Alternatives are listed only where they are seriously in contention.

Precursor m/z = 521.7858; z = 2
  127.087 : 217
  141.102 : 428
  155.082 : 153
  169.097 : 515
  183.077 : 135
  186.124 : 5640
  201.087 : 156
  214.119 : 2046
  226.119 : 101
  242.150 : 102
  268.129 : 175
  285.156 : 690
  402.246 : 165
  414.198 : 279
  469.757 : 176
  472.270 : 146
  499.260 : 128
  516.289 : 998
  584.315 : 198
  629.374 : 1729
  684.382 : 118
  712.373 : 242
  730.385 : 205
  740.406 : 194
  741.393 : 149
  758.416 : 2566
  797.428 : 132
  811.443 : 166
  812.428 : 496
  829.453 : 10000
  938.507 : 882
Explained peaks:
402.246 → y3 +RQV
516.289 → y4 +N
629.374 → y5 +I
758.416 → y6 +E
829.453 → y7 +A
214.119 → b2 +NV
285.156 → b3 +A
414.198 → b4 +E
797.428 → b7 +INR
499.260 → y4-NH3
740.406 → y6-H2O
741.393 → y6-NH3
811.443 → y7-H2O
812.428 → y7-NH3
268.129 → b3-NH3
186.124 → a2
183.077 → int AE-H2O
201.087 → int AE
Peptide: NVAEINRQV
Assignment confidence: confident
Molecular formula: C43H75N15O15
Error: +0.3 ppm
Bond coverage: 6 of 8
From protein: Peroxisomal ATPase PEX1 (PEX1, O43933)
Protein positions: 72-80
Observed mass: 1041.557 Da

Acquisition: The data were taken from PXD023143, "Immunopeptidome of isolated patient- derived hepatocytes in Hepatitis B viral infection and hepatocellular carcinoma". The sample material stems from Homo sapiens. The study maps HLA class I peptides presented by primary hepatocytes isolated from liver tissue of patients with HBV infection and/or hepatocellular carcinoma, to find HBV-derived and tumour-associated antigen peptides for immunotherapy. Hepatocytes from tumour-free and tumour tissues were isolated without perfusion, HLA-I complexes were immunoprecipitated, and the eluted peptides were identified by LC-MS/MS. Recorded for this sample: extract: HLA-I bound peptides (immunoprecipitation). No protease was added before measurement. Fragment spectra were generated by HCD and measured on Orbitrap Fusion Lumos.